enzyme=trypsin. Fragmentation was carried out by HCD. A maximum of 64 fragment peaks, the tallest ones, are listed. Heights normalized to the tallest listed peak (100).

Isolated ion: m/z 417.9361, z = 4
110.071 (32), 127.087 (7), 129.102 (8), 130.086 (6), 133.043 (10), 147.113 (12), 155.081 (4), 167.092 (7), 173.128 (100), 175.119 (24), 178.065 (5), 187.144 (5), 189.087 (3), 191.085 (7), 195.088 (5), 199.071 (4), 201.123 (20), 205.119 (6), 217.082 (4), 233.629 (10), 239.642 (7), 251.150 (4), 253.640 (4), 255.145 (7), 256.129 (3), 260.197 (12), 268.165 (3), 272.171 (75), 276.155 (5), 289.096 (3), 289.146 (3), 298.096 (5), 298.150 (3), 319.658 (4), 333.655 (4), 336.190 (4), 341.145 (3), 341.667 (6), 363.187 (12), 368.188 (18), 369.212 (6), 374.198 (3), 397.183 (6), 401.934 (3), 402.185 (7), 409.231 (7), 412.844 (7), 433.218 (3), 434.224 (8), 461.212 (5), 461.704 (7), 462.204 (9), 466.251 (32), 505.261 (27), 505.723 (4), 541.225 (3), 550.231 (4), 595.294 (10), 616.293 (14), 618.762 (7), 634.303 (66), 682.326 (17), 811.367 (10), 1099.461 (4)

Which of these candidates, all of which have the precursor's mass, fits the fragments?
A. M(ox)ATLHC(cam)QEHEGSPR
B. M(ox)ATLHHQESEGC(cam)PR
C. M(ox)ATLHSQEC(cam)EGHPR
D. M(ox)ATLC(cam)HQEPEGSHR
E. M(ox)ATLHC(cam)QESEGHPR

E = M(ox)ATLHC(cam)QESEGHPR.

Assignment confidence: 99%
Assigned peaks:
- Imm-H, 110.071
- Imm-C(cam), 133.043
- b2-64, 155.081
- int(GH-28), 167.092
- y1, 175.119
- int(ES-28), 189.087
- a2, 191.085
- int(GH), 195.088
- int(ES-18), 199.071
- y3^2, 205.119
- int(ES), 217.082
- y4^2, 233.629
- int(LH), 251.150
- y2-17, 255.145
- b3-64, 256.129
- y2, 272.171
- int(C(cam)Q), 289.096
- y5-18^2, 289.146
- int(HC(cam)), 298.096
- y5^2, 298.150
- y6^2, 341.667
- b4-64, 369.212
- y7-18^2, 397.183
- precursor-64^4, 401.934
- y3, 409.231
- y10^3, 412.844
- y8-18^2, 461.212
- y8-17^2, 461.704
- y4, 466.251
- y9-18^2, 541.225
- y9^2, 550.231
- y5, 595.294
- y10^2, 618.762
- y6, 682.326
- y7, 811.367
- y9, 1099.461